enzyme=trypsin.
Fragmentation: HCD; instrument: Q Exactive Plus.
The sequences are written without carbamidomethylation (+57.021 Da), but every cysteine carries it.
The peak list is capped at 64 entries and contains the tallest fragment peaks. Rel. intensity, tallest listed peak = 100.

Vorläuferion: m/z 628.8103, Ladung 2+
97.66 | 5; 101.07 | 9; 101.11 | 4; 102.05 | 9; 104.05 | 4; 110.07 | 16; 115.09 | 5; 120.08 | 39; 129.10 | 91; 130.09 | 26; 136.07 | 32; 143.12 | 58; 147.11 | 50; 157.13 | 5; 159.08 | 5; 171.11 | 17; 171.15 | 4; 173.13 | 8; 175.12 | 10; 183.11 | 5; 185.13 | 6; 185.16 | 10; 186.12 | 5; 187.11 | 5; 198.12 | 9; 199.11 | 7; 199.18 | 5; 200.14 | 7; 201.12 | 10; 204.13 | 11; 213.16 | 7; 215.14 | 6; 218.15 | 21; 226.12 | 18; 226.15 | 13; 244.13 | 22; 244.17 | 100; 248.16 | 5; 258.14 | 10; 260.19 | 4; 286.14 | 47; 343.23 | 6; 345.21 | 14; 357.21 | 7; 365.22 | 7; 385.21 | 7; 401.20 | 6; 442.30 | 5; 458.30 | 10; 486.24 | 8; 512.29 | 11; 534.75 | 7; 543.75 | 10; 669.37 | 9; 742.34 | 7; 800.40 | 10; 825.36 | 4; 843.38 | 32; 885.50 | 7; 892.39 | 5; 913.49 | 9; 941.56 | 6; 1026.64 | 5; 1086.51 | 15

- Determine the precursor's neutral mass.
  Multiplying (m/z − 1.00728) by 2 gives a neutral mass of 1255.606 Da.

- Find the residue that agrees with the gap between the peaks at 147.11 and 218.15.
  The separation is 71.04, consistent with alanine (A) at residue mass 71.04.

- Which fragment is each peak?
  147.11 -> y1 | 218.15 -> y2 | 365.22 -> y3 | 512.29 -> y4 | 742.34 -> y6 | 843.38 -> y7 | 486.24 -> y8++ | 1086.51 -> y9 | 543.75 -> y9++ | 171.11 -> b2 | 286.14 -> b3 | 258.14 -> b5++ | 129.10 -> y1-H2O | 130.09 -> y1-NH3 | 200.14 -> y2-H2O | 201.12 -> y2-NH3 | 534.75 -> y9-H2O++ | 143.12 -> a2 | 244.13 -> internal DK | 357.21 -> internal LDK | 101.11 -> K immonium | 120.08 -> F immonium

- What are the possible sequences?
  GLDKTDDFFAK
How sure: 99%

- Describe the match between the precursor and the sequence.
  The calculated m/z equals 628.8115; accordingly, the error equals -1.9 ppm.

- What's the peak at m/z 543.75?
  m/z 543.75: y9++, the last 9 residues (DKTDDFFAK), charge 2+.

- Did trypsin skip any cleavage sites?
  1 missed, following K4.